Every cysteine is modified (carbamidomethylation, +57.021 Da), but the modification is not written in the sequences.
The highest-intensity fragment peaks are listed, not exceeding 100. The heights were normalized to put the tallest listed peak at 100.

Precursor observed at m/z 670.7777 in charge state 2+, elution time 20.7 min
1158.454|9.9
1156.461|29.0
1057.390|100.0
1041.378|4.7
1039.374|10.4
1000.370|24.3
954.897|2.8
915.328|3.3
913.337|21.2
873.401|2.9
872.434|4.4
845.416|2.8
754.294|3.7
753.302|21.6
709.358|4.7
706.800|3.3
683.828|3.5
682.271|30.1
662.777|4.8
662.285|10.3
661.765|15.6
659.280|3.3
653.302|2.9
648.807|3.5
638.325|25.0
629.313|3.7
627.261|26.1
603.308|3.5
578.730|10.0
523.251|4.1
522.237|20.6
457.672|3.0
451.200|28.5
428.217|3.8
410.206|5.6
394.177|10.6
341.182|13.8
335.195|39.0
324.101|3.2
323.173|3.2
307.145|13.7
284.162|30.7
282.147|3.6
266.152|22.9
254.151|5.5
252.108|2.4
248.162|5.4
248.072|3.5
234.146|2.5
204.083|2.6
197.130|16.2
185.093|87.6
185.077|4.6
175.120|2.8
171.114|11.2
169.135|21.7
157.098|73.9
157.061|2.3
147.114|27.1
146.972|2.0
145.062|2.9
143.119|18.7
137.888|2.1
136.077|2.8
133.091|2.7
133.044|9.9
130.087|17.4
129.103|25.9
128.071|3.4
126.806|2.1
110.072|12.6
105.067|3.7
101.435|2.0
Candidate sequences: {"SPVGSCACAGSCK": "secure, 99%"}
Modifications: only the fixed ones
Chemical formula: C50H85N17O20S3
Calculated mass: 1339.5319 Da
Matched intensity: 76%
Order taken from the database: none
Peaks accounted for: 1057.390 = y10; 185.093 = b2; 157.098 = a2; 284.162 = b3; 682.271 = y6; 1156.461 = y11; 451.200 = y4; 147.114 = y1; 627.261 = y12(2+); 129.103 = y1-H2O; 1000.370 = y9; 266.152 = b3-H2O; 169.135 = int(PV-CO); 753.302 = y7; 913.337 = y8; 522.237 = y5; 130.087 = y1-NH3; 197.130 = int(PV); 661.765 = p-H2O(2+); 341.182 = b4; 307.145 = y2; 394.177 = y3; 1039.374 = y10-H2O; 578.730 = y11(2+); 133.044 = C(cam) immonium; 410.206 = b5-H2O; 254.151 = int(PVG); 428.217 = b5; 248.072 = int(SC); 659.280 = b7; 323.173 = b4-H2O; 145.062 = int(GS)

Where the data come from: organism=Homo sapiens. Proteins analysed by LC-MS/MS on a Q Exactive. The sample: method: Q Exactive, LC-MS/MS. Precursors were fragmented using HCD.